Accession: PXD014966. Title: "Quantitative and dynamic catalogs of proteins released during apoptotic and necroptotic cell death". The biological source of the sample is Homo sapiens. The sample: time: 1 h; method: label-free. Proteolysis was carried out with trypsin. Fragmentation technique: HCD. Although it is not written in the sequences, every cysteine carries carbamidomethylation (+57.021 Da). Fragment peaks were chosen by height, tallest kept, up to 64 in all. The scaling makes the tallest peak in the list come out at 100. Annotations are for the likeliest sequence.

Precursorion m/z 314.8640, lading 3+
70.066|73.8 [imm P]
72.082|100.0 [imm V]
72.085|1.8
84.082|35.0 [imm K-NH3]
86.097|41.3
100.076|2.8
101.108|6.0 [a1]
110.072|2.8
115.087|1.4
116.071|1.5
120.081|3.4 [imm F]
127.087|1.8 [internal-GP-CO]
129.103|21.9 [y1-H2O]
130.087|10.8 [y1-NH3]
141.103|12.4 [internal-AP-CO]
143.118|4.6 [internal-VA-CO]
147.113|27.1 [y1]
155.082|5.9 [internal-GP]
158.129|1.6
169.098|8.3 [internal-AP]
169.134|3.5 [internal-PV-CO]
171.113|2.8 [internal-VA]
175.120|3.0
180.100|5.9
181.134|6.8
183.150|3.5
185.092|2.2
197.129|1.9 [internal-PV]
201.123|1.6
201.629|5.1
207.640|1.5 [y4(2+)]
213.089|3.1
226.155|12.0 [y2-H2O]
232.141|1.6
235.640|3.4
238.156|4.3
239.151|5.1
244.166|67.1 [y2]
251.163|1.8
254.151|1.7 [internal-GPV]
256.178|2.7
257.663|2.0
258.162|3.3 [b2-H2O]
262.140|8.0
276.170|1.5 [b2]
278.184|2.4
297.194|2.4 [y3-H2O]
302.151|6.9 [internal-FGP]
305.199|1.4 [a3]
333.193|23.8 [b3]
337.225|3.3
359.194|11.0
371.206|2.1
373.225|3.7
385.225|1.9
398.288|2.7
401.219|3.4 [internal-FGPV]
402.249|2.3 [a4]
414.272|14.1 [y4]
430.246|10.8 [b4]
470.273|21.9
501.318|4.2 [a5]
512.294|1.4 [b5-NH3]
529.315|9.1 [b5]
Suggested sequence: KFGPVVAPK [99%]
PTMs: none; Molecular formula: C46H75N11O10; Calculated monoisotopic mass: 941.5698 Da; Mass error: +0.4 ppm; Intensity explained: 75%; Bond coverage: 6 of 8; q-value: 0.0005; Organism: Homo sapiens; Neutral mass: 941.570 Da; Order not fixed by the main ion series: K1-F2, V6-A7